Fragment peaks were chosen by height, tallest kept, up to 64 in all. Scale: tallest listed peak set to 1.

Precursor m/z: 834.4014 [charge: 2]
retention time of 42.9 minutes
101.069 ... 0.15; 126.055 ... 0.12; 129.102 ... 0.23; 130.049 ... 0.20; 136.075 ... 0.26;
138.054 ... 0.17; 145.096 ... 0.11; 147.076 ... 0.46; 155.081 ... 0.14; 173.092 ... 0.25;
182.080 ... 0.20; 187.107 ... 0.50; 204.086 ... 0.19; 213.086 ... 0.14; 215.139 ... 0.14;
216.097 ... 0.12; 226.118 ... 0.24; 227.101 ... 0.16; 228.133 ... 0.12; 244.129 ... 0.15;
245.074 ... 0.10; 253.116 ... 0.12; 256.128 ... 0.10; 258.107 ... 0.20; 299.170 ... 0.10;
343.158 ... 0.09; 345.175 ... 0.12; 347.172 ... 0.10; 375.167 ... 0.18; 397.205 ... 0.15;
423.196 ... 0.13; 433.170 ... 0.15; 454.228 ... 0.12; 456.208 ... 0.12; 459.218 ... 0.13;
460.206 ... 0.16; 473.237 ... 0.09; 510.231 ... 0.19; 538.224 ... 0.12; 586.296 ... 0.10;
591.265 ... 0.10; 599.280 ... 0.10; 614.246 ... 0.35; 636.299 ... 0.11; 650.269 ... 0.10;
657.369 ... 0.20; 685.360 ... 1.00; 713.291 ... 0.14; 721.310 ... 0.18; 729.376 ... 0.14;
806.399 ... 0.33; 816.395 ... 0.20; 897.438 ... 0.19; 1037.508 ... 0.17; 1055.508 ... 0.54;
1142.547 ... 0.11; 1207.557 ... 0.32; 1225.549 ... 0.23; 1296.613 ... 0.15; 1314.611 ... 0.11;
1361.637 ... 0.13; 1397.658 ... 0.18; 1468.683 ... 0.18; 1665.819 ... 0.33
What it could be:
- SVDRQVPDSASTATAY: 99%
PTMs: none; Intensity explained: 35%; Bond coverage: 8 of 15; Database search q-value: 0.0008
Matched peaks: 101.07 (Q immonium); 136.08 (Y immonium); 182.08 (y(1)); 187.11 (b(2)); 226.12 (internal ATA-H2O); 244.13 (internal ATA); 253.12 (y(2)); 345.18 (internal TATA); 586.30 (b(5)); 657.37 (a(6)); 685.36 (b(6)); 897.44 (b(8)); 1055.51 (b(10)); 1142.55 (b(11)); 1296.61 (b(13)-H2O); 1397.66 (b(14)-H2O)

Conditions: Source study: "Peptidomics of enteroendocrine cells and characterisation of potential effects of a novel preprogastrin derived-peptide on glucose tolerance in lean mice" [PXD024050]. The sample comes from Mus musculus. Sample preparation did not include digestion with a protease. Which instrument? Q Exactive.